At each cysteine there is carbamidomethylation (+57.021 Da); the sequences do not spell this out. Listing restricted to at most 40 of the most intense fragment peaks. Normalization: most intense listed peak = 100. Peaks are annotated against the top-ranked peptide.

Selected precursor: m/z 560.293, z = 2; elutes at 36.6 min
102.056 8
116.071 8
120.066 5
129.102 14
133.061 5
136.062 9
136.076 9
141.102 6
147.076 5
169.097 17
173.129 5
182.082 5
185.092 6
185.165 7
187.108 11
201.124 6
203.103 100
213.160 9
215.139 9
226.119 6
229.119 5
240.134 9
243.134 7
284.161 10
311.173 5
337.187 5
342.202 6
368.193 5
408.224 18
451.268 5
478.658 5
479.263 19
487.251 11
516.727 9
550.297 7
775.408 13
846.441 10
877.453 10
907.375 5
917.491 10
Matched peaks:
203.103  y2
487.251  y6
169.097  b2
240.134  b3
311.173  b4
775.408  b9
846.441  b10
917.491  b11
185.092  y2-H2O
141.102  a2
226.119  int(QP)
337.187  int(PPAA)
368.193  int(PAAQ)
408.224  int(PPAAA)
479.263  int(PPAAAA)
Proposed sequence: APAAQPPAAAAPS 0.99
Mods: none
Theoretical neutral mass: 1118.5720 Da
Matched intensity: 56%
Bond coverage: 7 of 12
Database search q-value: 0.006
Precursor neutral mass: 1118.571 Da
Residues whose order the peaks leave open: A1-P2, Q5-P7, P12-S13

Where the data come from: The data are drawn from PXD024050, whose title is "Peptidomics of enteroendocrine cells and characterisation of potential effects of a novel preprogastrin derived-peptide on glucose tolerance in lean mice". Source species: Mus musculus. The peptides were not produced by a protease digestion step. The spectra were recorded on Q Exactive.